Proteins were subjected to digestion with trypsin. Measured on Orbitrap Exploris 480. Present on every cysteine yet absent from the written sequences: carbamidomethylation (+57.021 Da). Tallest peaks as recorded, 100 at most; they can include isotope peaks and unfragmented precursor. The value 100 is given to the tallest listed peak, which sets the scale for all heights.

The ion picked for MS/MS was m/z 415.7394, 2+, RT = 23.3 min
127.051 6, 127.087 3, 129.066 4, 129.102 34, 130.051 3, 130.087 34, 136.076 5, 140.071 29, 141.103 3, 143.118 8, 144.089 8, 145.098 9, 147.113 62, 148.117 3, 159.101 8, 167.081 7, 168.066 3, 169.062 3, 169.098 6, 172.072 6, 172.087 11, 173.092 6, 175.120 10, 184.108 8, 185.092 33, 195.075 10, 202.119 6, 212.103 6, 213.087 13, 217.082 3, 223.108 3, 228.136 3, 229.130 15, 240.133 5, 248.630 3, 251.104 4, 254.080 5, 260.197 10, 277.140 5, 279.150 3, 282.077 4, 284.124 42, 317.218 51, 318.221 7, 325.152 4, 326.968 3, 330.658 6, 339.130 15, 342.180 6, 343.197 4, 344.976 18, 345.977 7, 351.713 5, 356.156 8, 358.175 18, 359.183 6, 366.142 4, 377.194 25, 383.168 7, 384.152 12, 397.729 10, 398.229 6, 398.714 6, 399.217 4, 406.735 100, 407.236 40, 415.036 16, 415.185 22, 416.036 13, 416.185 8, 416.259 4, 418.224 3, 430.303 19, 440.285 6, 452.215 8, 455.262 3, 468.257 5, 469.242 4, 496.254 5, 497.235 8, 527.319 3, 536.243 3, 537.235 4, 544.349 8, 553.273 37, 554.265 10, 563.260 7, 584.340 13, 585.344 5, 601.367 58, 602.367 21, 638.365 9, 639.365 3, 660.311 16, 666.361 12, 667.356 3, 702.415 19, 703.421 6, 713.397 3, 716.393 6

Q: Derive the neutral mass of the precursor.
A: 829.464 Da, calculated as (m/z − 1.00728) × 2.

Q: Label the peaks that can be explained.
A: 406.74 [precursor-18^2], 147.11 [y1], 601.37 [y6], 317.22 [y3], 407.24 [precursor-18^2 13C], 553.27 [b6-18], 129.10 [y1-18], 130.09 [y1-17], 602.37 [y6 13C], 430.30 [y4], 702.42 [y7], 213.09 [b2-17], 584.34 [y6-17], 384.15 [b4-17], 666.36 [b7-18], 260.20 [y2], 497.24 [b5-17], 544.35 [y5], 383.17 [b4-18], 318.22 [y3 13C], 342.18 [internal GNIG], 172.07 [internal GN], 202.12 [a2], 212.10 [b2-18], 703.42 [y7 13C], 351.71 [y7^2], 496.25 [b5-18], 585.34 [y6-17 13C], 343.20 [y7-17^2], 228.14 [internal NI], 148.12 [y1 13C], 527.32 [y5-17]

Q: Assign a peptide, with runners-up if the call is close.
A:
1. QTGNIGIK: very strong